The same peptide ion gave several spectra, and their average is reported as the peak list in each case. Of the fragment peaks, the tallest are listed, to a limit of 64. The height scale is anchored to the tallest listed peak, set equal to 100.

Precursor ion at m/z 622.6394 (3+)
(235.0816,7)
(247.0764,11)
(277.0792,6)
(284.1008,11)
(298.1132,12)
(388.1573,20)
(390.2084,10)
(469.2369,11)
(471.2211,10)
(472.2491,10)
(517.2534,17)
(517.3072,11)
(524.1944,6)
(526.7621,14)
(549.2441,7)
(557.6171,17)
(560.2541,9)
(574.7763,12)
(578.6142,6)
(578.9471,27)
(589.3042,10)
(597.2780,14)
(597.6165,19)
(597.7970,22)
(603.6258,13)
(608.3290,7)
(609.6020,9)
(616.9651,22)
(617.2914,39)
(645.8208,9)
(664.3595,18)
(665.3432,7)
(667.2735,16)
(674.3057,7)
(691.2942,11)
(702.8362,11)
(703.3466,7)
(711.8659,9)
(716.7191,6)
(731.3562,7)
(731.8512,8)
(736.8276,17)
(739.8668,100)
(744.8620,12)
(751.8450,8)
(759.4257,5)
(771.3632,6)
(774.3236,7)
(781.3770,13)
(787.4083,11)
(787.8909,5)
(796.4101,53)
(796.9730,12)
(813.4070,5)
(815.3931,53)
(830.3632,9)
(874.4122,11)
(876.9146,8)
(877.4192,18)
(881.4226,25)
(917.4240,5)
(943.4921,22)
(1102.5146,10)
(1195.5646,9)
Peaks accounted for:
* 247.0764 = a2
* 388.1573 = b3
* 469.2369 = internal KPEN
* 472.2491 = y8++
* 517.2534 = b9-H2O++
* 574.7763 = b10++
* 589.3042 = y5
* 597.7970 = y10++
* 616.9651 = p-NH3+++
* 617.2914 = p-NH3+++ M+1
* 645.8208 = y11-NH3++
* 702.8362 = y12-NH3++
* 703.3466 = y12-NH3++ M+1
* 731.3562 = y13-NH3++
* 731.8512 = b13++
* 739.8668 = y13++
* 787.4083 = y14-H2O++
* 787.8909 = y14-NH3++
* 796.4101 = y14++
* 815.3931 = y7
* 943.4921 = y8
Suggested sequence: NC(cam)IGNLNHKPENATQR - near certain
Mods: carbamidomethylation on C2 | Molecular formula: C75H124N28O26S | Monoisotopic mass: 1864.8962 Da | Intensity explained: 50% | Bond coverage: 8 of 15

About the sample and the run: Sample origin: Zea mays. The peptide ions were fragmented by CID.